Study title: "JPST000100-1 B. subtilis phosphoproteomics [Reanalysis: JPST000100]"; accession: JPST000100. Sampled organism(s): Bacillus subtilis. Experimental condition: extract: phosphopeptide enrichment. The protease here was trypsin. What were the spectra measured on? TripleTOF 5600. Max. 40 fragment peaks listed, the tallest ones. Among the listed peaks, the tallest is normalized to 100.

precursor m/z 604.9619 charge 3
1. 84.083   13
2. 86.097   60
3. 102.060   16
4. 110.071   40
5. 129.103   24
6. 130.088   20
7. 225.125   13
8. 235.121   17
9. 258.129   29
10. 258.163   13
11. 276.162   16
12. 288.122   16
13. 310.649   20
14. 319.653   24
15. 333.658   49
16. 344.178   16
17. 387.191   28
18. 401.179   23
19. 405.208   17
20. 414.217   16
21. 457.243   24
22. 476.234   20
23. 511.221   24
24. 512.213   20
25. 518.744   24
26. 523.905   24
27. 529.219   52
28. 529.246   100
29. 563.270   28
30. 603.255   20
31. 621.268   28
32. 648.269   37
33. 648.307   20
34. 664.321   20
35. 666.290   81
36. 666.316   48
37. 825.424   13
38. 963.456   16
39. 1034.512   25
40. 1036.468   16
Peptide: QREDHIAGEITSAEEK, 99%
Mods: none
Elemental formula: C74H121N23O30
Explained intensity: 54%
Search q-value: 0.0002
Labelled peaks:
1. 84.083   13 ?
2. 86.097   60 immonium L/I
3. 102.060   16 ?
4. 110.071   40 immonium H
5. 129.103   24 y1-H2O
6. 130.088   20 y1-NH3
7. 225.125   13 ?
8. 235.121   17 ?
9. 258.129   29 ?
10. 258.163   13 ?
11. 276.162   16 ?
12. 288.122   16 SAE internal
13. 310.649   20 ?
14. 319.653   24 ?
15. 333.658   49 ?
16. 344.178   16 ?
17. 387.191   28 y3-H2O
18. 401.179   23 RED internal
19. 405.208   17 ?
20. 414.217   16 b3
21. 457.243   24 ?
22. 476.234   20 y4
23. 511.221   24 b4-H2O
24. 512.213   20 b4-NH3
25. 518.744   24 b9^2
26. 523.905   24 ?
27. 529.219   52 ?
28. 529.246   100 b4
29. 563.270   28 y5
30. 603.255   20 ?
31. 621.268   28 ?
32. 648.269   37 ?
33. 648.307   20 ?
34. 664.321   20 y6
35. 666.290   81 b5
36. 666.316   48 ?
37. 825.424   13 ?
38. 963.456   16 y9
39. 1034.512   25 y10
40. 1036.468   16 b9